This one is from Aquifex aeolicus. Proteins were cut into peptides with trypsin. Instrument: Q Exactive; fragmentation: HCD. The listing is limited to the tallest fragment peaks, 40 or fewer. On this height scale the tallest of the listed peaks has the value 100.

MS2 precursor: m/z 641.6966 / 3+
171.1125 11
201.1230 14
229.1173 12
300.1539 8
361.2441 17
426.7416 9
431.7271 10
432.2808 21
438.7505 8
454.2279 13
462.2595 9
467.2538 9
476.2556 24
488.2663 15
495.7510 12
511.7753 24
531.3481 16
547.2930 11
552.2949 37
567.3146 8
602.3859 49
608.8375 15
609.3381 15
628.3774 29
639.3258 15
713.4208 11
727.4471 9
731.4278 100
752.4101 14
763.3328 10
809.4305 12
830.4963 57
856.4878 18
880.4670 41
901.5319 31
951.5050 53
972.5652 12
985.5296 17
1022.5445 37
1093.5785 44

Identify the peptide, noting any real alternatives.
SMIGHLLGAAAAVEAVATIK
Probability: 98%
Competing matches: none in contention

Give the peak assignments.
{"y3": 361.2441, "y4": 432.2808, "y5": 531.3481, "y6": 602.3859, "y7": 731.4278, "y8": 830.4963, "y9": 901.5319, "y10": 972.5652, "b6": 639.3258, "b7": 752.4101, "b8": 809.4305, "b9": 880.4670, "b10": 951.5050, "b10++": 476.2556, "b11": 1022.5445, "b11++": 511.7753, "b12": 1093.5785, "b12++": 547.2930, "y7-H2O": 713.4208, "b10-H2O++": 467.2538, "internal-IG": 171.1125, "internal-VE-CO": 201.1230, "internal-VE": 229.1173, "internal-AVE": 300.1539}

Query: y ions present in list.
y3, y4, y5, y6, y7, y8, y9 and y10.